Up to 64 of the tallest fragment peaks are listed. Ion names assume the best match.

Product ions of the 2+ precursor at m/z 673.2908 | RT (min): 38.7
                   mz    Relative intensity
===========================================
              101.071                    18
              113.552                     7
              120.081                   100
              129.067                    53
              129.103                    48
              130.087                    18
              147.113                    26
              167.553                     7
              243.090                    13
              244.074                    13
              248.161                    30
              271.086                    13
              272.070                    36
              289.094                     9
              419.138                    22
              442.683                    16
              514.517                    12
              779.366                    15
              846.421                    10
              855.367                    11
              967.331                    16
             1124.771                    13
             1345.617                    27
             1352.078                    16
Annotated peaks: y1+ (147.11) | y2+ (248.16) | y7+ (779.37) | b2+ (289.09) | y1-H2O+ (129.10) | y1-NH3+ (130.09) | b2-H2O+ (271.09) | b2-NH3+ (272.07) | b3-NH3+ (419.14) | b8-H2O+ (967.33) | a1+ (101.07) | F immonium (120.08)
Candidate sequences: {"QC[Carbamidomethyl]FMNC[Carbamidomethyl]GSLTK": 0.90}
PTMs: carbamidomethylation on C2 and carbamidomethylation on C6 | Elemental formula: C54H88N16O18S3 | Calculated mass: 1344.5625 Da | Mass error: +3.4 ppm | Bonds covered: 4 of 10 | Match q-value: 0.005 | Source protein: Bacterial repeat domain-containing protein (HMPREF9195_00640, A0AA87NSH9)

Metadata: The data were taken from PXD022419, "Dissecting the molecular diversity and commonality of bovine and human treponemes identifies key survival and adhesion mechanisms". Digestion enzyme: trypsin. Tandem mass spectra were obtained on Q Exactive.